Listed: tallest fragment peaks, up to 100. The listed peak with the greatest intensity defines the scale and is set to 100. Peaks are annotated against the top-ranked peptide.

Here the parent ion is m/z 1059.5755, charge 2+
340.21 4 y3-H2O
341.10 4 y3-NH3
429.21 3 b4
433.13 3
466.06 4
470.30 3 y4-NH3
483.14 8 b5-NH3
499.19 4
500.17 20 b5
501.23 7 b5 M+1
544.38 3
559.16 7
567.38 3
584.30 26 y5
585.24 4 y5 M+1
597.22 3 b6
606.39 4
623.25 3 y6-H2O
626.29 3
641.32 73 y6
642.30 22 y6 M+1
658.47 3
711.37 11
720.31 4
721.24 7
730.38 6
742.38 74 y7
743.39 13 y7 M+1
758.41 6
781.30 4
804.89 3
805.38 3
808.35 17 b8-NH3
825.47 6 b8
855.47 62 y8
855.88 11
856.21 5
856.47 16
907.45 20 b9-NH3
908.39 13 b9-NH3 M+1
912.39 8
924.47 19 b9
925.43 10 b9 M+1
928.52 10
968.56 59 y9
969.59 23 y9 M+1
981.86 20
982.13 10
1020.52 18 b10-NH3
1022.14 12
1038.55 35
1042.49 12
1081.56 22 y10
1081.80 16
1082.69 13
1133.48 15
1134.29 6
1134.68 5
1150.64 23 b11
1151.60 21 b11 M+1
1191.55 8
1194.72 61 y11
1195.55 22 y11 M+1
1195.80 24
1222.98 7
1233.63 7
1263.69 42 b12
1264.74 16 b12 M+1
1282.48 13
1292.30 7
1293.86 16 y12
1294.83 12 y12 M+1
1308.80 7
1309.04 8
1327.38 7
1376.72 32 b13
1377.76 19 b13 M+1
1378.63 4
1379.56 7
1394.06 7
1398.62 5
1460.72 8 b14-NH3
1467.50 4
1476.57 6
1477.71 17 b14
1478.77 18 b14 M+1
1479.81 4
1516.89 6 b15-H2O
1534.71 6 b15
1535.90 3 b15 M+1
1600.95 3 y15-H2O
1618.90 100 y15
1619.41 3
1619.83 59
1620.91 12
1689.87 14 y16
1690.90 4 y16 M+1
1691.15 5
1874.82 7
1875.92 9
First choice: ADNQAPDLVIILITGPENPK
Conf.: confident, 99%
Other contenders: none
Modifications: none
Theoretical neutral mass: 2117.1368 Da
Error: -0.2 ppm
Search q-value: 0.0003
Protein match: Peroxiredoxin (BAE27_10175, A0A1E7YLH9)
Position in protein: 2-21
Organism: Acidithiobacillus caldus
Precursor neutral mass: 2117.136 Da

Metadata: Material from Acidithiobacillus caldus was analysed. Protease for the digest: trypsin. Tandem mass spectra were obtained on LTQ Orbitrap Elite. Fragments were measured at unit resolution, so match them within 0.5 m/z.